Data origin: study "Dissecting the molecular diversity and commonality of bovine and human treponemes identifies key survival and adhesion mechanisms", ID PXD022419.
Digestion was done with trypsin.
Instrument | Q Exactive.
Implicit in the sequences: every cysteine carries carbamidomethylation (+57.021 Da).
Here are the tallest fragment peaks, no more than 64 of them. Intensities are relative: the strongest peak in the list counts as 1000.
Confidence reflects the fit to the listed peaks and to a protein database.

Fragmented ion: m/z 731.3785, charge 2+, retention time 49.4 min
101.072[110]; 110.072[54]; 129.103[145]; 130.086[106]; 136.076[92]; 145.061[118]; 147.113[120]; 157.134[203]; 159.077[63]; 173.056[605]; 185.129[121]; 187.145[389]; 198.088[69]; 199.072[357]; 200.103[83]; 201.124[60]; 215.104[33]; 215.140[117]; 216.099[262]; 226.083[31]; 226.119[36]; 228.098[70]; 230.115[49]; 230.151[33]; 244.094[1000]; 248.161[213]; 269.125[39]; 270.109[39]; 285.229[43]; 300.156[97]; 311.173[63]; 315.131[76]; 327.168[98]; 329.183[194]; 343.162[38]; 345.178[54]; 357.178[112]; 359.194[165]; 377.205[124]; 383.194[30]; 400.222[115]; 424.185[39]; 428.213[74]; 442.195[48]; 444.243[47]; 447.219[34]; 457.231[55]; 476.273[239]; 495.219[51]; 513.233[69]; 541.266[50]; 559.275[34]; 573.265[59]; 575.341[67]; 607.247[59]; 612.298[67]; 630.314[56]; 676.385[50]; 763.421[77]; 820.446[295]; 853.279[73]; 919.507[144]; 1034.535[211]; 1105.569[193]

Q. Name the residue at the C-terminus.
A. It is lysine (K).

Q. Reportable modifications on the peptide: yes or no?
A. Reportable modification: yes; deamidation on N1.

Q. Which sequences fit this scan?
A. N[Deamidated]GAIADVGSTVVETK
Probability: 0.98
Next best: -

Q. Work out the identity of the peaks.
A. 147.113 is y1+ | 248.161 is y2+ | 377.205 is y3+ | 476.273 is y4+ | 575.341 is y5+ | 676.385 is y6+ | 763.421 is y7+ | 820.446 is y8+ | 919.507 is y9+ | 1034.535 is y10+ | 1105.569 is y11+ | 173.056 is b2+ | 244.094 is b3+ | 357.178 is b4+ | 428.213 is b5+ | 129.103 is y1-H2O+ | 130.086 is y1-NH3+ | 230.151 is y2-H2O+ | 359.194 is y3-H2O+ | 226.083 is b3-H2O+ | 145.061 is a2+ | 216.099 is a3+ | 329.183 is a4+ | 400.222 is a5+ | 157.134 is internal-AI-CO | 185.129 is internal-AI | 201.124 is internal-TV | 215.104 is internal-DV | 300.156 is internal-IAD | 343.162 is internal-ADVG | 345.178 is internal-VGST

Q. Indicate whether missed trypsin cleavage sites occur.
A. No missed sites.

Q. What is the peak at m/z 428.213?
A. m/z 428.213 is assigned as b5+, that is, the first 5 residues (NGAIA), charge 1+.

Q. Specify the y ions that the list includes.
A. y1, y2, y3, y4, y5, y6, y7, y8, y9, y10 and y11.